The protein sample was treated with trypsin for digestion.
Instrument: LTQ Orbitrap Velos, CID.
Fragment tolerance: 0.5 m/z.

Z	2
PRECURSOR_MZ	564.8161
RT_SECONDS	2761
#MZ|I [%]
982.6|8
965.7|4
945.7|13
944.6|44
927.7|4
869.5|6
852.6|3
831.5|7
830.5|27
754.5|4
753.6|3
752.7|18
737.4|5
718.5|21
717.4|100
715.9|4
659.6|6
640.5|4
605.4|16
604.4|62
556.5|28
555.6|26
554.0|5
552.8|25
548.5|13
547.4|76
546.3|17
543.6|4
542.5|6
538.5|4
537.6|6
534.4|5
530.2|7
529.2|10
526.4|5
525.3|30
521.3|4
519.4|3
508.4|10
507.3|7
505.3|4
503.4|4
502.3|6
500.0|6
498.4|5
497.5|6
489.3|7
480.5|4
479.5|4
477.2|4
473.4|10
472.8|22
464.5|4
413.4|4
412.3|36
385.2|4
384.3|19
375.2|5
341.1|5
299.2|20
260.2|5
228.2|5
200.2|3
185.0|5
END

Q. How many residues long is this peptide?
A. Residue count: 10.

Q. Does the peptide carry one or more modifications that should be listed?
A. No reportable modification.

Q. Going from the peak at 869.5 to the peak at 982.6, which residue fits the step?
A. The difference is 113.1, which corresponds to leucine or isoleucine (L/I), residue mass 113.1.

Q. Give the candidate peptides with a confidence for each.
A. ALNLIDNDLK, firm

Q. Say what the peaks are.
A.
717.4 → y6
604.4 → y5
944.6 → y8
412.3 → b4
525.3 → b5
830.5 → y7
555.6 → precursor-H2O++
472.8 → y8++
718.5 → y6 isotope
299.2 → b3
384.3 → a4
605.4 → y5 isotope
945.7 → y8 isotope
508.4 → b5-NH3
982.6 → b9
831.5 → y7 isotope
507.3 → b5-H2O
489.3 → y4
869.5 → b8
375.2 → y3
260.2 → y2
737.4 → b7-NH3
526.4 → b5 isotope
754.5 → b7
640.5 → b6
413.4 → b4 isotope
852.6 → b8-NH3